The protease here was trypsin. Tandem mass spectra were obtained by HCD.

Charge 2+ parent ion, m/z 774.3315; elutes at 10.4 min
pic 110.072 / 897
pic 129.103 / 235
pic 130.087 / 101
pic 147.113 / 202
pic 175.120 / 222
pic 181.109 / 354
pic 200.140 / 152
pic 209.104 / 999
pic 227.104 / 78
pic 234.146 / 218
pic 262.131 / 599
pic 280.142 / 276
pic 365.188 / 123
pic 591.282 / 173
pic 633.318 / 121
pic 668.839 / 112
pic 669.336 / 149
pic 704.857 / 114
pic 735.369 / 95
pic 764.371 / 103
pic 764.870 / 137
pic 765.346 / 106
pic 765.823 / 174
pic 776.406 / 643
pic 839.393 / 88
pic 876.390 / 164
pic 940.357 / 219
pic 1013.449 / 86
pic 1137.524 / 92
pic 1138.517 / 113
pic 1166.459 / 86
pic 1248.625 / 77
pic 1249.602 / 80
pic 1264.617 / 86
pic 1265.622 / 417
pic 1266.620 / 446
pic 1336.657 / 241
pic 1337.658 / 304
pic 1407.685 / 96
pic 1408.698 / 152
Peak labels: {"147.113": "y1", "234.146": "y2", "365.188": "y3", "591.282": "y5", "876.390": "y8", "1013.449": "y9", "129.103": "y1-H2O", "130.087": "y1-NH3", "940.357": "b9-NH3", "1166.459": "b11-NH3", "765.823": "p-NH3^2+", "110.072": "imm(H)"}
Peptide: QGGEYHGNNPEMSK (0.90)
Modified residues: none; Elemental formula: C63H94N20O24S; Precursor error: +0.9 ppm; Matched intensity: 29%; Bond coverage: 6 of 13; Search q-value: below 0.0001; Precursor neutral mass: 1546.648 Da; Residues whose order the peaks leave open: Q1-Y5, G7-N9, P10-E11